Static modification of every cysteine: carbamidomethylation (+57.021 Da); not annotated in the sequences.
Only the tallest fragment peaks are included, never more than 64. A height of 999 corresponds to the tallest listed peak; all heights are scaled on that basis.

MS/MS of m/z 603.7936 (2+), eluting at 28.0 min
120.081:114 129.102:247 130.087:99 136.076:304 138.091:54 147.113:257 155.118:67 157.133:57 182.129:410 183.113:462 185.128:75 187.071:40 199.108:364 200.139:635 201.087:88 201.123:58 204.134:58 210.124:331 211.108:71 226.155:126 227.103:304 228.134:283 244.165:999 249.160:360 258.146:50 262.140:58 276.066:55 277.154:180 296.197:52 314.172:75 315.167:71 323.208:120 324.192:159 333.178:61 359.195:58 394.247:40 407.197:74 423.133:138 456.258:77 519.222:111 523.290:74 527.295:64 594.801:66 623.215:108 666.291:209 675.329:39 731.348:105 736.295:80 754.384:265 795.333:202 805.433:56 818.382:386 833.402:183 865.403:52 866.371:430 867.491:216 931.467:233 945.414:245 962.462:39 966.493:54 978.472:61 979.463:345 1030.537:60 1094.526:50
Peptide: QVIAEFCDPK (prob. 0.99)
Theoretical neutral mass: 1205.5751 Da
Mass error: -2.0 ppm
Marked peaks: 120.08 -> immonium F | 129.10 -> y1-H2O+ | 130.09 -> y1-NH3+ | 147.11 -> y1+ | 157.13 -> internal IA-CO | 185.13 -> internal IA | 200.14 -> a2+ | 201.09 -> internal AE | 210.12 -> b2-H2O+ | 211.11 -> b2-NH3+ | 226.16 -> y2-H2O+ | 228.13 -> b2+ | 244.17 -> y2+ | 276.07 -> internal CD | 314.17 -> internal IAE | 323.21 -> b3-H2O+ | 324.19 -> b3-NH3+ | 359.20 -> y3+ | 394.25 -> b4-H2O+ | 423.13 -> internal FCD | 519.22 -> y4+ | 523.29 -> b5-H2O+ | 666.29 -> y5+ | 795.33 -> y6+ | 866.37 -> y7+ | 945.41 -> b8-H2O+ | 979.46 -> y8+

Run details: The sample was digested using trypsin. Instrument: Q Exactive HF, HCD.